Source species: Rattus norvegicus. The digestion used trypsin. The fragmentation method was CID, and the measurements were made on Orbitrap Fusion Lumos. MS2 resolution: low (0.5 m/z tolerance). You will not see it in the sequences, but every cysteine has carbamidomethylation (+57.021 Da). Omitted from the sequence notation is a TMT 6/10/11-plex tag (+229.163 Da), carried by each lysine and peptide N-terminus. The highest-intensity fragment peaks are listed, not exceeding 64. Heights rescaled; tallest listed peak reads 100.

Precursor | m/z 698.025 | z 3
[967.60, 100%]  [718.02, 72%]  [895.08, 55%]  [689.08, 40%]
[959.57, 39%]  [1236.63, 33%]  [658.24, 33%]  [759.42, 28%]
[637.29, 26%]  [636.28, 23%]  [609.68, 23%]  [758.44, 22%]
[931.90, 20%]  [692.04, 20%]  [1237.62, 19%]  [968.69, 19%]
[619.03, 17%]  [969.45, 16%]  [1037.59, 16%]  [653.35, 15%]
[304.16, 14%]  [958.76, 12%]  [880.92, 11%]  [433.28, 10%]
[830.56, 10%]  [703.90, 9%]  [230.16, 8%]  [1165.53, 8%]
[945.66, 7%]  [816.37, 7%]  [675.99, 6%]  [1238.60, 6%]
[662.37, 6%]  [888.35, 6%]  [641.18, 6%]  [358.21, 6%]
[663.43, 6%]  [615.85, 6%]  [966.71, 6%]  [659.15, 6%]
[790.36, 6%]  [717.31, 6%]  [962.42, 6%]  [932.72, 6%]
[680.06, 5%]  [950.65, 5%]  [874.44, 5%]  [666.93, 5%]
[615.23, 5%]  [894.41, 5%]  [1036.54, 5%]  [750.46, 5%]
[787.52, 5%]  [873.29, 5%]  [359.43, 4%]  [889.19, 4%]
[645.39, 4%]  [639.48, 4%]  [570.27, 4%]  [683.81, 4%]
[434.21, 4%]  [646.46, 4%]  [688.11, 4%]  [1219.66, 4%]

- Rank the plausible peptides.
  SGSGSGGASAKEPQEER
Estimated probability: 0.99

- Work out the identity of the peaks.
  718.02 (b12^2+) | 895.08 (b15^2+) | 959.57 (b16^2+) | 658.24 (y5) | 692.04 (p-H2O^3+) | 653.35 (b11^2+) | 304.16 (y2) | 433.28 (y3 or a3) | 830.56 (b14^2+) | 816.37 (y14^2+) | 662.37 (b6) | 888.35 (y16^2+) | 659.15 (y5 M+1) | 790.36 (b8) | 787.52 (y6)